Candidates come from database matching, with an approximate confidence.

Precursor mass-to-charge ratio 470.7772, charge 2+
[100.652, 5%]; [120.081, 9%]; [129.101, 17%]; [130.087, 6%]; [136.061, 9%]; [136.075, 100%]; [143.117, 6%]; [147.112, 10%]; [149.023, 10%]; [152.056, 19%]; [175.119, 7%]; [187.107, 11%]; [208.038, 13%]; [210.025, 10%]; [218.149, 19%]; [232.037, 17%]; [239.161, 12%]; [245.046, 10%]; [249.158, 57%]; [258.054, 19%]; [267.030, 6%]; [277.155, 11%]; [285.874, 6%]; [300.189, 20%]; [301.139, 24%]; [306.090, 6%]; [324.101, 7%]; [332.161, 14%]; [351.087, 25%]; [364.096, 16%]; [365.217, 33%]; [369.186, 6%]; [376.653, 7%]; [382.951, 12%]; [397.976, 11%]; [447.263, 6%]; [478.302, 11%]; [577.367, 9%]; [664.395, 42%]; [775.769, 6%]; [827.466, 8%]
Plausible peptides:
* LYSVIFAK: 0.99
PTMs: none | Theoretical neutral mass: 939.5430 Da | Mass error: -3.3 ppm | Bonds covered: 7 of 7 | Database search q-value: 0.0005 | Protein match: A-kinase anchor protein 3 (AKAP3, O77797) | Order not shown by the fragments: none
Fragment matches:
147.112 y1
218.149 y2
365.217 y3
478.302 y4
577.367 y5
664.395 y6
827.466 y7
277.155 b2
129.101 y1-H2O
130.087 y1-NH3
249.158 a2
187.107 int SV
300.189 int SVI
120.081 immonium F
136.075 immonium Y

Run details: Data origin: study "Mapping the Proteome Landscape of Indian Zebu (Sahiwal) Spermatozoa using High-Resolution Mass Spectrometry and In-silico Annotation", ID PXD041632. The analysed material came from Bos taurus. The digest was prepared with trypsin. Data were collected on maXis.